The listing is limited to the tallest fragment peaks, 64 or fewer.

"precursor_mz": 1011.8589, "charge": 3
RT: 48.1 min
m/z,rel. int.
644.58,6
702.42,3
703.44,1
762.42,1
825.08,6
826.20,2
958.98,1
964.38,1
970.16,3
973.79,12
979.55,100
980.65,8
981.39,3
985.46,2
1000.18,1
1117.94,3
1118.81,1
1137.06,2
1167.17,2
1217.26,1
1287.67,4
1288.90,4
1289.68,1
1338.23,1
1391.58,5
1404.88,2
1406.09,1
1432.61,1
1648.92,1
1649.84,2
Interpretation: [TMT6plex]-ENSAAPSPGRPQSAS[Phospho]PAK[TMT6plex]EEQK[TMT6plex]
Reliability: toss-up, 40%
Next best: [TMT6plex]-ENSAAPS[Phospho]PGRPQSASPAK[TMT6plex]EEQK[TMT6plex] [long shot, 15%]; [TMT6plex]-ENSAAPSPGRPQS[Phospho]ASPAK[TMT6plex]EEQK[TMT6plex] [long shot, 5%]
Annotated peaks for the leading candidate: prec-H3PO4+++ at 979.55; b15-H3PO4++ at 825.08; y7++ at 644.58; y7 at 1287.67; b5 at 702.42; b15-H3PO4 at 1648.92; b5 iso1 at 703.44

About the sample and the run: The biological source of the sample is Mus musculus. Sample details: material: striatum; treatment: L-DOPA; extract: phosphopeptide enrichment (Fe-NTA). Proteins were cut into peptides with trypsin. How were the spectra acquired? On Orbitrap Fusion, using CID. Fragment masses are of low resolution, good to about 0.5 m/z.